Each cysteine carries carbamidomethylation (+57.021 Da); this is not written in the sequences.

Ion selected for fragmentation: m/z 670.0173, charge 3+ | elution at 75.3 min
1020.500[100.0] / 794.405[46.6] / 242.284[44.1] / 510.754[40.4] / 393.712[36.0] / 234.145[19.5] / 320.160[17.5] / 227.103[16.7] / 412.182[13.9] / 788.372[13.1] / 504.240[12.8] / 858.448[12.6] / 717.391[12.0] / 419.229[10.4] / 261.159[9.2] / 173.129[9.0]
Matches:
1. YK[+27.9949]VLNASAIPEGQFIDSK [30%]
2. [+27.9949]-YKVLNASAIPEGQFIDSK [5%]
The fragments leave the site open.
Annotation (top candidate):
int(PE): 227.103
y2: 234.145
int(FI): 261.159
b2: 320.160
b7-H2O^2+: 393.712
int(PEGQ): 412.182
b3: 419.229
y9^2+: 510.754
b6: 717.391
y7: 794.405
y9: 1020.500

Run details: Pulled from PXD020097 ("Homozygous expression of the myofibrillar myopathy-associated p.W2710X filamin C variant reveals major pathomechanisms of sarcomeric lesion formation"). Taxon: Mus musculus. Conditions of this sample: material: soleus muscle fiber sarcoplasm, laser-microdissected; extract: tryptic digest. Enzymatic digestion was performed using trypsin. The instrument in this experiment was Q Exactive.